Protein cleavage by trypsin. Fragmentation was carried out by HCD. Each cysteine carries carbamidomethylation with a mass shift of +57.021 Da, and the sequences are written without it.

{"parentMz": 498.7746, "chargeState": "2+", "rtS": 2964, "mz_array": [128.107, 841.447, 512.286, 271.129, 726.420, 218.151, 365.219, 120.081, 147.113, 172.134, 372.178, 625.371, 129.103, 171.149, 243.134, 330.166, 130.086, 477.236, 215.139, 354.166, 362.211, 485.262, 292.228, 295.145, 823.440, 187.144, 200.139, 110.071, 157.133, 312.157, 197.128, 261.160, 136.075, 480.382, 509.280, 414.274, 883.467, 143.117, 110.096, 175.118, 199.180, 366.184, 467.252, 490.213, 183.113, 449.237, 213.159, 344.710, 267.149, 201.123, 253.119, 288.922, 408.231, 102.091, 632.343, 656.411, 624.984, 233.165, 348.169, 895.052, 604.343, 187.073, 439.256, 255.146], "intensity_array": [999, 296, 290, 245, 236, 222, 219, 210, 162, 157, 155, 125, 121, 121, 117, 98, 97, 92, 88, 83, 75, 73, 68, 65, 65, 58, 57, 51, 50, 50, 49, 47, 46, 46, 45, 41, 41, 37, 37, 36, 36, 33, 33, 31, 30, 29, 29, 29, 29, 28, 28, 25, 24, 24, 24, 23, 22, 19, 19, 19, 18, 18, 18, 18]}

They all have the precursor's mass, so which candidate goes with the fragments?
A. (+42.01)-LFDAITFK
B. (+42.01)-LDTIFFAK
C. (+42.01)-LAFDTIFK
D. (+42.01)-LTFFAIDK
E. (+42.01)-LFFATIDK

The answer is B, (+42.01)-LDTIFFAK. Ion matches (b and y): 2 for A, 10 for B, 2 for C, 2 for D and 2 for E.

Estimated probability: 99%
Identified fragments: immonium F (120.08), a1 (128.11), y1-H2O (129.10), y1-NH3 (130.09), y1 (147.11), internal TI-CO (187.14), internal TI-H2O (197.13), y2-H2O (200.14), y2-NH3 (201.12), internal TI (215.14), y2 (218.15), internal IF-CO (233.17), a2 (243.13), b2-H2O (253.12), internal IF (261.16), internal FF-CO (267.15), b2 (271.13), internal FF (295.15), internal DTI-H2O (312.16), internal DTI (330.17), b3-H2O (354.17), internal TIF (362.21), y3 (365.22), internal FFA (366.18), b3 (372.18), internal IFF (408.23), b4-H2O (467.25), internal DTIF (477.24), b4 (485.26), internal TIFF (509.28), y4 (512.29), y5 (625.37), y6 (726.42), y7-H2O (823.44), y7 (841.45)